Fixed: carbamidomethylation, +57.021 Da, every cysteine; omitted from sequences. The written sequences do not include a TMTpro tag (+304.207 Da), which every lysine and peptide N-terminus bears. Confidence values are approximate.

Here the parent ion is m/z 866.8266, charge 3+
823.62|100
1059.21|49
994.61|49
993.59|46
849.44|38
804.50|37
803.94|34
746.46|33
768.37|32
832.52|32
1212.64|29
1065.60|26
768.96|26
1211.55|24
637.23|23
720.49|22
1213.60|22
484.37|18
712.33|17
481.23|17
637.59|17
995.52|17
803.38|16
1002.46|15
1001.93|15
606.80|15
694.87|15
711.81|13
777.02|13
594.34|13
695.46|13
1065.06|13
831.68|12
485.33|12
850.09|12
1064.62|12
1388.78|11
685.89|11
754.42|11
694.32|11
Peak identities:
* 484.37 = y(4)
* 993.59 = y(9)
* 1064.62 = y(10) +A
* 694.87 = y(13)++ +PIL
* 1211.55 = b(9)
* 711.81 = b(11)++ +PI
* 768.37 = b(12)++ +L
* 803.38 = b(13)++ +A
* 1001.93 = b(17)++
* 1212.64 = b(21)++
ID: VAAGADCVYPILAPVEAIPVLR 60%
Neutral mass: 2597.458 Da

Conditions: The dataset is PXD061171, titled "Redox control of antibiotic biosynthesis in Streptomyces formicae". Taxonomy: Streptomyces formicae. Proteins were digested with trypsin. MS instrument: Orbitrap Eclipse | fragmentation: CID. The fragment scans are low resolution (about ±0.5 m/z).